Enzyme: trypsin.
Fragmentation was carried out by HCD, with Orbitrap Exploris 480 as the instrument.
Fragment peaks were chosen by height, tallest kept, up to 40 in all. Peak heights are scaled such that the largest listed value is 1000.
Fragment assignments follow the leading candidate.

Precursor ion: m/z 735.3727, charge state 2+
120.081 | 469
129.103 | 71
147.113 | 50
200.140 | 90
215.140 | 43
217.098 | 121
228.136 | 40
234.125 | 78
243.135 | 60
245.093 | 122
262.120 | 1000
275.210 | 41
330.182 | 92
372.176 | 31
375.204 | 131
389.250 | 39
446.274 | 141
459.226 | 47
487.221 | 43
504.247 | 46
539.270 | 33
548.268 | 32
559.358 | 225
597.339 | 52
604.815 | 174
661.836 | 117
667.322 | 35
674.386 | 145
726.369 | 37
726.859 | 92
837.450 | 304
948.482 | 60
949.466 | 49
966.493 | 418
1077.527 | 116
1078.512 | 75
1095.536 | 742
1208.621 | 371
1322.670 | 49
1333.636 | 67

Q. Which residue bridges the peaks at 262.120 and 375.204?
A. The spacing of 113.084 matches leucine or isoleucine (L/I), whose residue mass is 113.084.

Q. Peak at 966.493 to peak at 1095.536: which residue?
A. Peak-to-peak difference 129.043; matches glutamate (E), residue mass 129.043.

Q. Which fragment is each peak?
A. 120.081 is imm(F); 129.103 is y1-H2O; 147.113 is y1; 200.140 is int NI-CO; 215.140 is int IE-CO; 228.136 is int NI; 234.125 is a2; 243.135 is int IE; 245.093 is b2-NH3; 262.120 is b2; 275.210 is y2; 372.176 is int IEE; 375.204 is b3; 389.250 is y3; 446.274 is y4; 487.221 is b4-NH3; 504.247 is b4; 539.270 is y9-H2O++; 548.268 is y9++; 559.358 is y5; 604.815 is y10++; 661.836 is y11++; 674.386 is y6; 726.369 is p-H2O++; 726.859 is p-NH3++; 837.450 is y7; 948.482 is y8-H2O; 949.466 is y8-NH3; 966.493 is y8; 1077.527 is y9-H2O; 1078.512 is y9-NH3; 1095.536 is y9; 1208.621 is y10; 1322.670 is y11

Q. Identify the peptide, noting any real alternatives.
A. FNIEEYDLGNKK
Posterior probability: 99%

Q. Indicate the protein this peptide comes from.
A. S-inosyl-L-homocysteine hydrolase (ahcY, Q6LYR8, Methanococcus maripaludis), residues 315 to 326.

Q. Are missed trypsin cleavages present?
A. Cleavage did not occur after K11; the total is 1.